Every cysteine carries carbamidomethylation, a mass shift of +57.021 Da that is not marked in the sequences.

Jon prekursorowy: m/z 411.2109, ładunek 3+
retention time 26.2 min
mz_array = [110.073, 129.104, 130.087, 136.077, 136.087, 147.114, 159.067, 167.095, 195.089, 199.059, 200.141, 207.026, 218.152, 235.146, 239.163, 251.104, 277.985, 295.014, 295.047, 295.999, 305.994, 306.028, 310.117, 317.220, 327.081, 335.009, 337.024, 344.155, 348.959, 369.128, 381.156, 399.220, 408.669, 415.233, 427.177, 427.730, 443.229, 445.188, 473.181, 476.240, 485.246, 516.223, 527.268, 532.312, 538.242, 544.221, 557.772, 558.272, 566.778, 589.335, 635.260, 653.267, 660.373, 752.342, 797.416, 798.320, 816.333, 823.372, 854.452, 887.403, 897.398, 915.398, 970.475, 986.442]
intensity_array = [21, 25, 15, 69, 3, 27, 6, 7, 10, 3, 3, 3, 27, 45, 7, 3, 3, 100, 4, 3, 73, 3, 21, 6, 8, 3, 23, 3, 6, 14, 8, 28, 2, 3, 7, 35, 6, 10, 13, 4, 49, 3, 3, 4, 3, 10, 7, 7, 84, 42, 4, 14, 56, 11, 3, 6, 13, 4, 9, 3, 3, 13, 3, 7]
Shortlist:
1. VYDGHAGSQVAK [99%]
Precursor mass error: +9.4 ppm | Protein: Protein phosphatase 1A (PPM1A, P35813) | Taxon: Homo sapiens | Observed mass: 1230.611 Da | Order not shown by the fragments: S8-Q9
Peak annotations: 566.778 [y11^2+]; 136.077 [imm(Y)]; 660.373 [y7]; 485.246 [y10^2+]; 235.146 [a2]; 589.335 [y6]; 427.730 [y9^2+]; 399.220 [y8^2+]; 147.114 [y1]; 218.152 [y2]; 129.104 [y1-18]; 310.117 [internal DGH]; 110.073 [imm(H)]; 130.087 [y1-17]; 915.398 [b9]; 473.181 [internal YDGH]; 195.089 [internal GH]; 854.452 [y9]; 381.156 [internal DGHA]; 558.272 [y11-18^2+ isotope]; 167.095 [internal GH-28]; 557.772 [y11-18^2+]; 317.220 [y3]; 476.240 [y10-18^2+]; 532.312 [y5]; 897.398 [b9-18]; 887.403 [a9]; 200.141 [y2-18]

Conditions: Source species: Homo sapiens. Fragmentation mode: HCD.